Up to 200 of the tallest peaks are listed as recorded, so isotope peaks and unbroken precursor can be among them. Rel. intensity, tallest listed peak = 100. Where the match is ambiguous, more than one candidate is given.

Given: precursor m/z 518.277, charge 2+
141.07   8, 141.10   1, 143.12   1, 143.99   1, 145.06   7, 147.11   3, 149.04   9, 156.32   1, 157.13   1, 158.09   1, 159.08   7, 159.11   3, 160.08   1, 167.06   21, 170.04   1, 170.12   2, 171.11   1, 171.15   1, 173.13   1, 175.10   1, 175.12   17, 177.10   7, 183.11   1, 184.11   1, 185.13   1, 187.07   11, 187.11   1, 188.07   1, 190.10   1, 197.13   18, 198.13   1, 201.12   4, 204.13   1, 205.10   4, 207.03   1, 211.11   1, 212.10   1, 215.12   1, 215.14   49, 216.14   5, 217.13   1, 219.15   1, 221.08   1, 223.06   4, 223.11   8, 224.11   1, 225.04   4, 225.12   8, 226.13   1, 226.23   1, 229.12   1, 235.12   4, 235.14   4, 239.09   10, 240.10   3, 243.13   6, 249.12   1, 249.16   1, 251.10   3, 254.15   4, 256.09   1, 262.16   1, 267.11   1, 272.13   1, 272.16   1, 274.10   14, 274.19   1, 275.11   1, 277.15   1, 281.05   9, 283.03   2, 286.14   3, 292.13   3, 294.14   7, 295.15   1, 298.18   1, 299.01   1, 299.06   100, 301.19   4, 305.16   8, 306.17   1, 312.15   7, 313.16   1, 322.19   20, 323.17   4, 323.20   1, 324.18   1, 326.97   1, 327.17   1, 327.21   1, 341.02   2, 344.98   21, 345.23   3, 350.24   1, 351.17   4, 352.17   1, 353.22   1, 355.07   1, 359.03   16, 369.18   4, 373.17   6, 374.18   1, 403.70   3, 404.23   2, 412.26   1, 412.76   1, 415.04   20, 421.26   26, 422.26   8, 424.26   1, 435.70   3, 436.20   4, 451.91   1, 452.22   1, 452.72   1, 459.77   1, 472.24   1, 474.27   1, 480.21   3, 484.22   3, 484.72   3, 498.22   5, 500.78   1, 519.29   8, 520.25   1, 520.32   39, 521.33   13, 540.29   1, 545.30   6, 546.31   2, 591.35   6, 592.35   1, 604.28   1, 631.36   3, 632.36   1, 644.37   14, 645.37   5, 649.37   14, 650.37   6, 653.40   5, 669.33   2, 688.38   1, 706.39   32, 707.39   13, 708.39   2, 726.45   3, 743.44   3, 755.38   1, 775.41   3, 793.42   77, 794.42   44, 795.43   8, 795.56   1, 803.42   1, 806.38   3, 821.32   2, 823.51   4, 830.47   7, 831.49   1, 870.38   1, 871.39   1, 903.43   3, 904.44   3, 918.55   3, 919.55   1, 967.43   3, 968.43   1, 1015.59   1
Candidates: {"ELSGEVVFR": "99%"}
Explained intensity: 49%
Bonds covered: 7 of 8
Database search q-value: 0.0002
Measured neutral mass: 1034.539 Da
Stretches of unproven order: E1-L2
Ion assignments:
145.06  int. SG
158.09  y1-NH3
159.08  int. GE-CO
160.08  int. GE-CO iso1
173.13  int. LS-CO
175.12  y1
183.11  int. LS-H2O
187.07  int. GE
188.07  int. GE iso1
201.12  int. LS
215.14  a2
216.14  a2 iso1
225.12  b2-H2O
226.13  b2-H2O iso1
229.12  int. EV
243.13  b2
286.14  int. GEV
305.16  y2-NH3
306.17  y2-NH3 iso1
312.15  b3-H2O
313.16  b3-H2O iso1
322.19  y2
369.18  b4-H2O
373.17  int. SGEV
374.18  int. SGEV iso1
404.23  y3-NH3
421.26  y3
422.26  y3 iso1
498.22  b5-H2O
520.32  y4
521.33  y4 iso1
631.36  y5-H2O
632.36  y5-H2O iso1
649.37  y5
650.37  y5 iso1
688.38  y6-H2O
706.39  y6
707.39  y6 iso1
708.39  y6 iso2
775.41  y7-H2O
793.42  y7
794.42  y7 iso1
795.43  y7 iso2
Probable second peptide in the scan: GFSVVAEAVR, 2+, precursor 517.79. Ions: b2 205.10, y2 274.19, b3 292.13, y3 345.23, y4 474.27, y5 545.30, y6 644.37, y7 743.44, y8 830.47

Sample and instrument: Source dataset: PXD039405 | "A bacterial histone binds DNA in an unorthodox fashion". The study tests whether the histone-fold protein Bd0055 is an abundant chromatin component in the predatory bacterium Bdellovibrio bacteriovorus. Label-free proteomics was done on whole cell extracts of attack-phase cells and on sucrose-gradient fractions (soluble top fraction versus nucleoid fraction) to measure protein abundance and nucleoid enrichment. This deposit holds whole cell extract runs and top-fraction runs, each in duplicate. Sample conditions: organism: Bdellovibrio bacteriovorus; material: cells; extract: whole cell extract; method: Q Exactive, HCD, 120 min gradient. Enzymatic digestion was performed using trypsin. For these spectra the fragmentation method was HCD.